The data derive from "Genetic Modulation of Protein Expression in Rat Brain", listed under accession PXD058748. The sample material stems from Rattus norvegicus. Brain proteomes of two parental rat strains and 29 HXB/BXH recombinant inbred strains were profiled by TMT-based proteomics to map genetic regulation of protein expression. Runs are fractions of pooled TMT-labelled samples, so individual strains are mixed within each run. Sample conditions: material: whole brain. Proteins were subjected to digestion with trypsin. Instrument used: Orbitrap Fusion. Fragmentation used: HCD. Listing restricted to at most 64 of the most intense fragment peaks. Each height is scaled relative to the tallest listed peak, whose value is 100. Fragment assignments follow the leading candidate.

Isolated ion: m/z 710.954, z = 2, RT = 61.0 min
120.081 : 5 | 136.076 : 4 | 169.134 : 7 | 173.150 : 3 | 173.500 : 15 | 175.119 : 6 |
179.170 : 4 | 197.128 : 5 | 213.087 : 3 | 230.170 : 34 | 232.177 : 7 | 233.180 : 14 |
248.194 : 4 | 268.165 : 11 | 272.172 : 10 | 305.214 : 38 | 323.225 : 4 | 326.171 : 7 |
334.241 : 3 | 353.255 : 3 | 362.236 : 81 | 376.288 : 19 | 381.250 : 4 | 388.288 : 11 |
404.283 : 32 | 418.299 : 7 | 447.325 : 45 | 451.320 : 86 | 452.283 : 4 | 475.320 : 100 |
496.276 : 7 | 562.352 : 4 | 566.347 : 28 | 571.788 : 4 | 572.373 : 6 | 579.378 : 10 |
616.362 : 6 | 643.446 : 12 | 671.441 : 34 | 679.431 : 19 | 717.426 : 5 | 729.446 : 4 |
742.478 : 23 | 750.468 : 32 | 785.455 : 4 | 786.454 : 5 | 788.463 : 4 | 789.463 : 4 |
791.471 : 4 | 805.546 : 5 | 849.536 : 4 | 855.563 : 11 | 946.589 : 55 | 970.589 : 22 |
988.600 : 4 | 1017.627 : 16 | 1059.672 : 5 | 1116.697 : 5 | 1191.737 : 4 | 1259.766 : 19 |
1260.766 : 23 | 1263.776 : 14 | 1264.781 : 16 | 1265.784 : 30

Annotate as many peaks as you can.
y(1) +K[TMTpro] = 451.320, y(2) +D = 566.347, y(3) +L = 679.431, y(4) +A = 750.468, y(5) +V = 849.536, y(6) +P = 946.589, y(7) +L = 1059.672, b(1) +[TMTpro]-G = 362.236, b(2) +L = 475.320, b(3) +P = 572.373, b(4) +V = 671.441, b(5) +A = 742.478, b(6) +L = 855.563, b(7) +D = 970.589, a(1) = 334.241, a(2) = 447.325, a(4) = 643.446, internal-PV-CO = 169.134, internal-PV = 197.128, internal-PVA = 268.165, internal-LPVA = 381.250, internal-PVALD = 496.276, whole tag = 305.214

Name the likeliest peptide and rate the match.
{"[TMTpro]-GLPVALDK[TMTpro]": 0.99}

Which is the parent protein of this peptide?
RNA transcription, translation and transport factor protein (Rtraf-ps2, A6JD95), residues 163 to 170 (other genes whose proteins hold it: 2).